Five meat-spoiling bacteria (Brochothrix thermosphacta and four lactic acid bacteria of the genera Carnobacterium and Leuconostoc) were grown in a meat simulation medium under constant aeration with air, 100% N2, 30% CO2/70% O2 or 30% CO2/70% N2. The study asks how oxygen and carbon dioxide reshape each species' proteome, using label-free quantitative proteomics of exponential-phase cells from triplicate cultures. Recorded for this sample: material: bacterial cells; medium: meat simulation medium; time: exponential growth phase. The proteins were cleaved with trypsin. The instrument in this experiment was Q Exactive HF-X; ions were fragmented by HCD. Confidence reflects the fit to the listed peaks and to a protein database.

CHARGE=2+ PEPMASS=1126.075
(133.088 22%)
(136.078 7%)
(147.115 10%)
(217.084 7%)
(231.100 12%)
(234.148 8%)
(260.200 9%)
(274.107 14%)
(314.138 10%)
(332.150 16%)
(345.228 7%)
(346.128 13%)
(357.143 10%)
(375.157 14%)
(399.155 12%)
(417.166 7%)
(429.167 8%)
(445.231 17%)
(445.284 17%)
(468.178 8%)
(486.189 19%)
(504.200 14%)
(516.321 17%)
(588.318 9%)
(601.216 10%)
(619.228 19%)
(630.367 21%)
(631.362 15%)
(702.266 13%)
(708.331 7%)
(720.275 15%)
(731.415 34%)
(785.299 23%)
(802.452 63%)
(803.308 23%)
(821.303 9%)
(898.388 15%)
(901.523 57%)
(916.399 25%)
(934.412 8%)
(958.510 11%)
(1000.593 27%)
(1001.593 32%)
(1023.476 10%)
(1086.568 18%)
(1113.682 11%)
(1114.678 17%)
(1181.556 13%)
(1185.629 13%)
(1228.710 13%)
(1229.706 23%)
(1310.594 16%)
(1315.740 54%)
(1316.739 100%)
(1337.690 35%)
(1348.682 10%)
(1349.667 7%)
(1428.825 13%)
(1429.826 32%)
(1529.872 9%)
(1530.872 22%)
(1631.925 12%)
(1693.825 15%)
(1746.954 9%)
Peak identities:
ion	m/z
y(3)	345.23
y(5)	588.32
y(8)	958.51
y(9)	1086.57
y(10)	1185.63
y(14)	1693.83
b(3)	332.15
b(4)	445.23
b(3)-H2O	314.14
imm. Y	136.08
Proposed peptide: TTELITDEYVQEQLNEGLR (90%)
Molecular formula: C96H155N25O37
Calculated monoisotopic mass: 2250.1016 Da
Matched intensity: 10%
Cleavages seen: 8 of 18
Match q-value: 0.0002
Further peaks fit a co-eluting peptide: SGETEDTTISDLVVATNAGQIK [z=2] - y(1) 147.12, y(2) 260.20, b(3) 274.11, b(4) 375.16, y(4) 445.28, b(5) 504.20, y(5) 516.32, b(6) 619.23, y(6) 630.37, b(7) 720.28, y(7) 731.42, y(8) 802.45, y(9) 901.52, b(9) 934.41, y(10) 1000.59, y(11) 1113.68, y(12) 1228.71, y(13) 1315.74, y(14) 1428.83, y(15) 1529.87